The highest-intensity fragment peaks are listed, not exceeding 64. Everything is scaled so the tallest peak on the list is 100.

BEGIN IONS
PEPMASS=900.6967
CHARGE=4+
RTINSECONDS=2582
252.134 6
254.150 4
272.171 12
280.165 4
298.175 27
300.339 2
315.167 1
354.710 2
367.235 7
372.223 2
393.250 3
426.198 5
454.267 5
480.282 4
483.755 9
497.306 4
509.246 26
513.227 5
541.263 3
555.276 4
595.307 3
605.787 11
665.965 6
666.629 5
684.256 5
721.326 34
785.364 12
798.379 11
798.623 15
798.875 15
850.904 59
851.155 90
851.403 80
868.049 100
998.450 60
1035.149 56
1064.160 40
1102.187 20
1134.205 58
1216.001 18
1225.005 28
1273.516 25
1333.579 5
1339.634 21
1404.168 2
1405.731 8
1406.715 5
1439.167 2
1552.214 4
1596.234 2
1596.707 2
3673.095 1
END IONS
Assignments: 354.71 y5 2+, 483.76 y7 2+ +EE, 541.26 y8 2+ +D, 605.79 y9 2+ +E, 785.36 y12 2+ +FPD, 998.45 y16 2+, 665.97 y16 3+, 1339.63 y22 2+, 1439.17 y24 2+ +AQ, 1552.21 y26 2+ +PE, 1035.15 y26 3+, 1064.16 y27 3+ +S, 1134.21 y29 3+ +PL, 850.90 y29 4+, 497.31 b5, 1405.73 b13, 280.17 b3-NH3, 393.25 b4-NH3, 480.28 b5-NH3, 298.18 internal-PLS, 426.20 internal-PEAQ, 555.28 internal-PKEEA, 595.31 internal-PLSPEA, 851.16 y29 4+ M+1, 851.40 y29 4+ M+2
Rank 1: AKPLSPEAQPKEEAKPEAEFPDEDEETRLYR (0.90)
Mods: none
Monoisotopic mass: 3598.7427 Da
Share of listed intensity explained: 61%
Cleavages seen: 12 of 30
Taxon: Mus musculus

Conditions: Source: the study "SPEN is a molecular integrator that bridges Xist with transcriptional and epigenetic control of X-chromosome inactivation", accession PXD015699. Sampled organism(s): Mus musculus. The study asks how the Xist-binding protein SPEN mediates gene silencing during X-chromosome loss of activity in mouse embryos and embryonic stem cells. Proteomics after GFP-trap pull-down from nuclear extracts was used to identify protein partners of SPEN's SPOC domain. Digestion: trypsin. The spectra come from Q Exactive HF-X, and fragmentation was by HCD.